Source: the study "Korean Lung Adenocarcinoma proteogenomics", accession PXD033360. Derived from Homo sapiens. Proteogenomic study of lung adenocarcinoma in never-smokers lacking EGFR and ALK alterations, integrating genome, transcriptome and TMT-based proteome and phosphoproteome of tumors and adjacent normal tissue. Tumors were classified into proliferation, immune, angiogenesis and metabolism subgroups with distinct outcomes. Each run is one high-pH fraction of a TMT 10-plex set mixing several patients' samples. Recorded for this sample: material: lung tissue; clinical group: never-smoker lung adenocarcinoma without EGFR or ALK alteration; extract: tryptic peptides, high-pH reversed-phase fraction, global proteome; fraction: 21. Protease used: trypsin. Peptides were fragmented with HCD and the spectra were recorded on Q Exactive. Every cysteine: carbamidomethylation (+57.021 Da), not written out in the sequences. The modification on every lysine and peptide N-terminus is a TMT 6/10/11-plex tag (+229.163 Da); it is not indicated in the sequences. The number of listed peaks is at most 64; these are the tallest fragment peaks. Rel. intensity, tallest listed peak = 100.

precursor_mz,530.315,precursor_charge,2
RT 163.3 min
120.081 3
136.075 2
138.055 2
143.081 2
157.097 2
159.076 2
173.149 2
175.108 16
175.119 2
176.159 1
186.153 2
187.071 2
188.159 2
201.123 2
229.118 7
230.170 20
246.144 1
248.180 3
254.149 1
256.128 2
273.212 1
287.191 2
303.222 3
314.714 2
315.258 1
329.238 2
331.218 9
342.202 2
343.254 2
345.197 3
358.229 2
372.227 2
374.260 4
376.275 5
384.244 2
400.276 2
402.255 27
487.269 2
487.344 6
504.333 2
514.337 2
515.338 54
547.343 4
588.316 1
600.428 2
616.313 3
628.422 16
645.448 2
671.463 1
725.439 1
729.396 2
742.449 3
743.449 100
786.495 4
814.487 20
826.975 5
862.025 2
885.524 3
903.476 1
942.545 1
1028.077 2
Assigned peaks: y2 175.108, y3 246.144, b1 331.218, b2 402.255, b3 515.338, b4 628.422, b5 743.449, b6 814.487, b7 885.524, b8 942.545, y2-H2O 157.097, b2-H2O 384.244, b5-H2O 725.439, a1 303.222, a2 374.260, a3 487.344, a4 600.428, a6 786.495, internal AA 143.081, internal DA-CO 159.076, internal DA 187.071, internal LD-CO 201.123, internal LD 229.118, internal LLD 342.202, cleaved tag 230.170
Top hit: TALLDAAGV [99%]
Modifications: only the fixed ones
Matched intensity: 80%
Cleavages seen: 8 of 8
Source protein: 60 kDa heat shock protein, mitochondrial (HSPD1, P10809)
Location: 527-535
Taxon: Homo sapiens